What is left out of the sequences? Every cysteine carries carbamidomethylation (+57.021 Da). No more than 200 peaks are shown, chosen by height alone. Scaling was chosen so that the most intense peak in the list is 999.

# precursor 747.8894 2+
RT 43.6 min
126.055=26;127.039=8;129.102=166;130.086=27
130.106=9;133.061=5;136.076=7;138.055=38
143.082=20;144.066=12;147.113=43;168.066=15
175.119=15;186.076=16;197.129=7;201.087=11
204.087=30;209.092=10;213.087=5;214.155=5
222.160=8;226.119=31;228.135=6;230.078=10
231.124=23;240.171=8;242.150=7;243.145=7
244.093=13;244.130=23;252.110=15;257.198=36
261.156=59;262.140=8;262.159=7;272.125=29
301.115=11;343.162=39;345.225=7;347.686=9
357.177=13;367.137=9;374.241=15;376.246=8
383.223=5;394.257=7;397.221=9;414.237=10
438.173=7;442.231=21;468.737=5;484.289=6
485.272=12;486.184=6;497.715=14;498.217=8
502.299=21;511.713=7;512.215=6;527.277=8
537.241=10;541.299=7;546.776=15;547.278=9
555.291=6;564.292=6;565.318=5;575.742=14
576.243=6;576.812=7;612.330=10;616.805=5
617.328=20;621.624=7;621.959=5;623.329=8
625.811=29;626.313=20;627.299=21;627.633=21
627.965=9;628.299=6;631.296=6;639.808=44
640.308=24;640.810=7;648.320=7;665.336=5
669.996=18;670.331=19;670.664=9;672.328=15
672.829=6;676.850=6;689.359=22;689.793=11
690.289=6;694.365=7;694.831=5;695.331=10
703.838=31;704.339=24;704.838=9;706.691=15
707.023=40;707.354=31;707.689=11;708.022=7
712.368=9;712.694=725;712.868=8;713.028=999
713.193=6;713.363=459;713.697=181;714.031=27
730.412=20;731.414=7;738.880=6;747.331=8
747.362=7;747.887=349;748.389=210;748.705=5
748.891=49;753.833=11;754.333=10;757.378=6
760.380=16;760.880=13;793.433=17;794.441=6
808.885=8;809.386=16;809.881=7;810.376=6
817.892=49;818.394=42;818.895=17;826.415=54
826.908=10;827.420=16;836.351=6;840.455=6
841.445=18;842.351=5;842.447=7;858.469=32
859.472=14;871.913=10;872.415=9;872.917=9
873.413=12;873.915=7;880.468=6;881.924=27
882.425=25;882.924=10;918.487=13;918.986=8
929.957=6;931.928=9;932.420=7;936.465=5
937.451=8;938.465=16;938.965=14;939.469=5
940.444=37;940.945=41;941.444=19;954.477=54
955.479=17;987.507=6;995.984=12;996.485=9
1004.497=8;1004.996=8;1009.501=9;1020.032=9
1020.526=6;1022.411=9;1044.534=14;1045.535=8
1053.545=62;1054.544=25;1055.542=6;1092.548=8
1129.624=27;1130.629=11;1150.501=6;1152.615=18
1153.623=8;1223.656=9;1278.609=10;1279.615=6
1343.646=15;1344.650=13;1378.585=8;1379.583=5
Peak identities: 175.119 -> y1, 345.225 -> y3, 689.359 -> y6, 826.415 -> y7, 954.477 -> y8, 1053.545 -> y9, 527.277 -> y9 2+, 1152.615 -> y10, 576.812 -> y10 2+, 1223.656 -> y11, 612.330 -> y11 2+, 676.850 -> y12 2+, 712.368 -> y13 2+, 143.082 -> b2, 272.125 -> b3, 343.162 -> b4, 442.231 -> b5, 541.299 -> b6, 672.328 -> y6-NH3, 809.386 -> y7-NH3, 936.465 -> y8-H2O, 937.451 -> y8-NH3, 468.737 -> y8-H2O 2+, 244.130 -> a3, 414.237 -> a5, 738.880 -> prec-H2O 2+, 747.887 -> prec 2+, 712.868 -> y13 2+ isotope, 748.389 -> prec 2+ isotope, 748.891 -> prec 2+ 2nd isotope, 827.420 -> y7 isotope, 955.479 -> y8 isotope, 1054.544 -> y9 isotope, 1055.542 -> y9 2nd isotope, 1153.623 -> y10 isotope
Ranked matches:
1. AAEAVVQHNTEAVR (90%)
Elemental formula: C62H103N21O22 | Monoisotopic mass: 1493.7587 Da | Error: +3.7 ppm | Explained intensity: 20% | Backbone bonds with an ion: 10 of 13 | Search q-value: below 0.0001 | Protein match: Putative cuticle protein (BmorCPH4, C0H6G0) | Position in protein: 57-70 | Protein's organism: Bombyx mori

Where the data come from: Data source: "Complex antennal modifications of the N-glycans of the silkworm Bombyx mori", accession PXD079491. Sample organism: Bombyx mori. Silkworm proteins, HILIC-enriched and trypsin-digested in solution (or gel bands in-gel digested), run on an Ultimate 3000 nano-HPLC with PepMap precolumn and a Q Exactive HF by LC-MS/MS. Recorded for this sample: extract: HILIC glycopeptide enrichment, trypsin in-solution digest. Proteolysis was carried out with trypsin. Tandem mass spectra were obtained on Q Exactive HF by means of HCD fragmentation.